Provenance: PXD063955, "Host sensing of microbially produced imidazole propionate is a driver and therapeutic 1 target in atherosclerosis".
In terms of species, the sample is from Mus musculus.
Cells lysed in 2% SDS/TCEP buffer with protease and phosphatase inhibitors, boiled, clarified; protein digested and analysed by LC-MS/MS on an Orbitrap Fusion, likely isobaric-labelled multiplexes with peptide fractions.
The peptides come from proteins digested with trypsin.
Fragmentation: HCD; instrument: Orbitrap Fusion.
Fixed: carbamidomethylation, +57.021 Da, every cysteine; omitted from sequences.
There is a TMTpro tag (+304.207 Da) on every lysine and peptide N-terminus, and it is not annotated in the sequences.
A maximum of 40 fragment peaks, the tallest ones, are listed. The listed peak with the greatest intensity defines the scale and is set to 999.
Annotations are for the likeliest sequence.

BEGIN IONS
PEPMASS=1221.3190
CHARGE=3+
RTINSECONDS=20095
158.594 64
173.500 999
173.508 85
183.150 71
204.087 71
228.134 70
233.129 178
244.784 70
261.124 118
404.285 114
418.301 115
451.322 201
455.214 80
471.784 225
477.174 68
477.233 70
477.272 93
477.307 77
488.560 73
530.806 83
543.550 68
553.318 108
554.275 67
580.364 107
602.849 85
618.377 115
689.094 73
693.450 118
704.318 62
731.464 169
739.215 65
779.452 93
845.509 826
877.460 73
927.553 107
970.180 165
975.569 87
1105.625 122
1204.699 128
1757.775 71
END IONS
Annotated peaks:
  451.322 y1
  580.364 y2
  693.450 y3
  927.553 y5
  418.301 b1
  618.377 b3
  731.464 b4
  845.509 b5
  1105.625 b7
  1204.699 b8
  455.214 int. PLDE
  477.233 int. SFLE
Proposed sequence: IAELNPYVQVSSSSAPLDETTDLSFLEK (confidence 0.90)
Modifications: only the fixed ones
Calculated monoisotopic mass: 3660.9271 Da
Error: +2.2 ppm
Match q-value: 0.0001
Protein: Ubiquitin-like modifier-activating enzyme 6 (Uba6, Q8C7R4)
Position in protein: 126-153
Protein's organism: Mus musculus
Observed mass: 3660.935 Da
Stretches of unproven order: A2-E3, P6-Y7, Q9-L23, S24-F25